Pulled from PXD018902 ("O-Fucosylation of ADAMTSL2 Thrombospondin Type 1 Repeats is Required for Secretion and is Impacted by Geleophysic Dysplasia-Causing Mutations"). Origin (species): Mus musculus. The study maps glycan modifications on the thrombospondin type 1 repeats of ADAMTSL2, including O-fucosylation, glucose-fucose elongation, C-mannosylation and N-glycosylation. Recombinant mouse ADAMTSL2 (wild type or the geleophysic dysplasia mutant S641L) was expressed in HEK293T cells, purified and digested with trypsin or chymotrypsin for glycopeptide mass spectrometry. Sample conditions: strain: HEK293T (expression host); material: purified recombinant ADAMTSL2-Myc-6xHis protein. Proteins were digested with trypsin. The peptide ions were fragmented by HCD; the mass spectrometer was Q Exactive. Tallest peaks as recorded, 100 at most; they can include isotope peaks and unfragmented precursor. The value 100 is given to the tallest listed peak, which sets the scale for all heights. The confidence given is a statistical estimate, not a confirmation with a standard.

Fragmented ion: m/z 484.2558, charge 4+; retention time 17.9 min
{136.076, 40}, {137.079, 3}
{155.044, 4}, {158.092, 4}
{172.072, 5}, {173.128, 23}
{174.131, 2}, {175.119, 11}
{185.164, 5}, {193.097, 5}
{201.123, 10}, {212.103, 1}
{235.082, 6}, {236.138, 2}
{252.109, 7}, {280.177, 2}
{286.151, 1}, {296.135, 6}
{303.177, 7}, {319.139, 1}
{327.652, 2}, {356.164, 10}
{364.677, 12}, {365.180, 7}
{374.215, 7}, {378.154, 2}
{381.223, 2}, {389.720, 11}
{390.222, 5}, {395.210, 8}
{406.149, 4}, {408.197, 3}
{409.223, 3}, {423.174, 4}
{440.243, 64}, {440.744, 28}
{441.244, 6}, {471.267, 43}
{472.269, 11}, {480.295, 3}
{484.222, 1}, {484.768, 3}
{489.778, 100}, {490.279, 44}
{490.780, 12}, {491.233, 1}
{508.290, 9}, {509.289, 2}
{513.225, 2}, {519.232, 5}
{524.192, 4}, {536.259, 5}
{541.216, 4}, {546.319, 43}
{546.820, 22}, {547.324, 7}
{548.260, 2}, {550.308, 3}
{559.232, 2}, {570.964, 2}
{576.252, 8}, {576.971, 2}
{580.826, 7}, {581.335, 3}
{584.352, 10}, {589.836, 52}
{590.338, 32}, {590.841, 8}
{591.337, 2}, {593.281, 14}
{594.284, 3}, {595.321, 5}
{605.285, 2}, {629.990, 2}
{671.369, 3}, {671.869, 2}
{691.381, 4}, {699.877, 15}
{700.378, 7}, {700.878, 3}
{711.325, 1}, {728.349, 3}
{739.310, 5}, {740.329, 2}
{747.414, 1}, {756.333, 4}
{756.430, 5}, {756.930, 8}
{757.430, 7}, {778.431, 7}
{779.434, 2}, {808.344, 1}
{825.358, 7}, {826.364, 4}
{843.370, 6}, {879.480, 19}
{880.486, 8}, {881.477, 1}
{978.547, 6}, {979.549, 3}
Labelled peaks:
y1 +R	175.119
y3 +GA	303.177
y4 +A	374.215
y5 +P	471.267
y5++	236.138
y6 +I	584.352
y7 +H(+57.02)	778.431
y7++	389.720
y8 +T	879.480
y8++	440.243
y9 +V	978.547
y9++	489.778
y10++ +L	546.319
y11++ +S	589.836
y12++ +Y	671.369
y13++ +G	699.877
b2 +GN	172.072
b4 +NH	423.174
b5 +L	536.259
b6 +G	593.281
b8 +YS	843.370
y1-NH3	158.092
y3-NH3	286.151
y11-H2O++	580.826
y14-H2O++	747.414
b2-NH3	155.044
b4-NH3	406.149
b5-NH3	519.232
b6-NH3	576.252
b7-NH3	739.310
b8-H2O	825.358
internal-SL-CO	173.128
internal-SL	201.123
internal-NH	252.109
internal-TH(+57.02)	296.135
internal-LVTH(+57.02)	508.290
immonium Y	136.076
immonium Y 13C	137.079
internal-SL-CO 13C	174.131
y7++ 13C	390.222
y8++ 13C	440.744
y8++ 13C2	441.244
y5 13C	472.269
y9++ 13C	490.279
y9++ 13C2	490.780
internal-LVTH(+57.02) 13C	509.289
y10++ 13C	546.820
y10++ 13C2	547.324
y11++ 13C	590.338
y11++ 13C2	590.841
y11++ 13C3	591.337
b6 13C	594.284
y12++ 13C	671.869
y13++ 13C	700.378
y13++ 13C2	700.878
y7 13C	779.434
b8-H2O 13C	826.364
y8 13C	880.486
y9 13C	979.549
Proposed sequence: GNNHLGYSLVTH(+57.02)IPAGAR
Conf.: strong, 90%
Runners-up: none
PTMs: carbamidomethylation on H12
Chemical formula: C84H132N28O25
Calculated monoisotopic mass: 1932.9918 Da
Mass error: +1.2 ppm
Cleavages seen: 14 of 17
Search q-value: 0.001
Protein: ADAMTS-like protein 2 (Adamtsl2, Q7TSK7)
Residues: 223-240
Precursor neutral mass: 1932.994 Da
Order not shown by the fragments: G1-N2, N3-H4, G16-A17